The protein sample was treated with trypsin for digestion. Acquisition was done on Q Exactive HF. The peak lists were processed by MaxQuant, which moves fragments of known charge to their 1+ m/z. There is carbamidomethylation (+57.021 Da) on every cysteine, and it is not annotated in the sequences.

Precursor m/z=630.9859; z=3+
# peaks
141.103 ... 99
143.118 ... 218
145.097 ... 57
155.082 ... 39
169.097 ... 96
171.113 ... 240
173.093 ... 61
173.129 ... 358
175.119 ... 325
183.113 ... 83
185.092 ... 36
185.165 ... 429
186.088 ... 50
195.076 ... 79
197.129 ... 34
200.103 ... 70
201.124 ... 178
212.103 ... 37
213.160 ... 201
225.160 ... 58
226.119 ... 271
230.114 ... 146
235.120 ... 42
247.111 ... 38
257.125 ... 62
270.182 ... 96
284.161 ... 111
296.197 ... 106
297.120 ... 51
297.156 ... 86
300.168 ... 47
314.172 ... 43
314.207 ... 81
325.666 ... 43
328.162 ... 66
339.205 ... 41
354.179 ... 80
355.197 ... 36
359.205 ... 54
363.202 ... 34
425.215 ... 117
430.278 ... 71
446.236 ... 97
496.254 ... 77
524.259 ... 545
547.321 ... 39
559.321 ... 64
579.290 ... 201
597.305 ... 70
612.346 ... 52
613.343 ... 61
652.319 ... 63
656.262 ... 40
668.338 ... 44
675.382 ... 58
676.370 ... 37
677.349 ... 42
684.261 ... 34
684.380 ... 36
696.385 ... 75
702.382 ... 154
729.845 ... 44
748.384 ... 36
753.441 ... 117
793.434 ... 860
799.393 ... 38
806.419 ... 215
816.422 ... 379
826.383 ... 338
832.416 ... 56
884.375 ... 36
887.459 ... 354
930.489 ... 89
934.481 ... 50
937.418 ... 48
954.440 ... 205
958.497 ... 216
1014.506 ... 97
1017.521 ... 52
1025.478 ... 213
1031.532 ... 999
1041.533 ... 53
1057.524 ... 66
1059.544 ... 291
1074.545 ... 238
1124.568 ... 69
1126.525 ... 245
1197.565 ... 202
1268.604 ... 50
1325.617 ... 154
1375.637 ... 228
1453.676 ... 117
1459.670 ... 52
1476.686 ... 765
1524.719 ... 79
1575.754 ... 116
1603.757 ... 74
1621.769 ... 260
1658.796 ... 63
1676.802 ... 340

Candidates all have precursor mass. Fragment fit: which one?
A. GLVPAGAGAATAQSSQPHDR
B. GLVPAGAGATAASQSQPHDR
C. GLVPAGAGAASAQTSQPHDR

The answer is A.

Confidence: 99%
Annotated peaks: 524.259 -> y4, 826.383 -> y7, 175.119 -> y1, 226.119 -> int. PAG, 1621.769 -> y17, 1126.525 -> y10, 171.113 -> b2, 143.118 -> a2, 1025.478 -> y9, 954.440 -> y8, 1197.565 -> y11, 1325.617 -> y13, 425.215 -> int. PAGAGA, 1453.676 -> y15, 270.182 -> b3, 297.156 -> int. PAGA, 354.179 -> int. PAGAG, 1524.719 -> y16, 1603.757 -> y17-H2O, 200.103 -> int. AGA, 652.319 -> y5, 257.125 -> int. AGAG, 1268.604 -> y12, 186.088 -> int. GAG, 937.418 -> y8-NH3